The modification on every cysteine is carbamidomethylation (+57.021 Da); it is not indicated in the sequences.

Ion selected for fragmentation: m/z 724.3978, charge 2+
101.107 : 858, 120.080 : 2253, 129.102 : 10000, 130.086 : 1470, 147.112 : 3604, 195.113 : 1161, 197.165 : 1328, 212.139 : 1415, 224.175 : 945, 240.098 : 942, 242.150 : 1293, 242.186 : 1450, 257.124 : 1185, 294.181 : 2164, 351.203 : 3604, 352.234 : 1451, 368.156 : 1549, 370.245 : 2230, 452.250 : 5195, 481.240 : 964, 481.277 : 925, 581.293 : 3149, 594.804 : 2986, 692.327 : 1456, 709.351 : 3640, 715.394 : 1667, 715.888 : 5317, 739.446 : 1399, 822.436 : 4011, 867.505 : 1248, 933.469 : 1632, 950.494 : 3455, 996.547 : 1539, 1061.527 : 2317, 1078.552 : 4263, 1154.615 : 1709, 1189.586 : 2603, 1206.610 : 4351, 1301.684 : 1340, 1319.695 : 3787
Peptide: KLQQQLQETGFK
Est. probability: 0.99
Close rivals: none in contention
Modifications: none
Chemical formula: C64H106N18O20
Monoisotopic mass: 1446.7831 Da
Mass error: -1.4 ppm
Matched intensity: 92%
Bond coverage: 11 of 11
Order taken from the database: none
Fragment annotation: 129.102 (y1-H2O), 715.888 (prec-NH3^2), 452.250 (y4), 1206.610 (y10), 1078.552 (y9), 822.436 (y7), 1319.695 (y11), 709.351 (y6), 147.112 (y1), 351.203 (y3), 950.494 (y8), 581.293 (y5), 594.804 (y10-H2O^2), 1189.586 (y10-NH3), 1061.527 (y9-NH3), 120.080 (imm F), 370.245 (b3), 294.181 (y2), 1154.615 (b10), 715.394 (prec-H2O^2), 933.469 (y8-NH3), 996.547 (b8), 130.086 (y1-NH3), 692.327 (y6-NH3), 352.234 (b3-H2O), 242.186 (b2), 739.446 (b6), 1301.684 (b11), 242.150 (int. LQ), 867.505 (b7), 257.124 (int. QQ), 224.175 (b2-H2O), 481.277 (b4-NH3), 101.107 (a1)

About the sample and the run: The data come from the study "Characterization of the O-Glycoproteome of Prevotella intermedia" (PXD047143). Biological source: Prevotella intermedia ATCC 25611 = DSM 20706. The sample: strain: ATCC 25611. Enzymatic digestion was performed using trypsin. Acquisition was done on Orbitrap Fusion Lumos.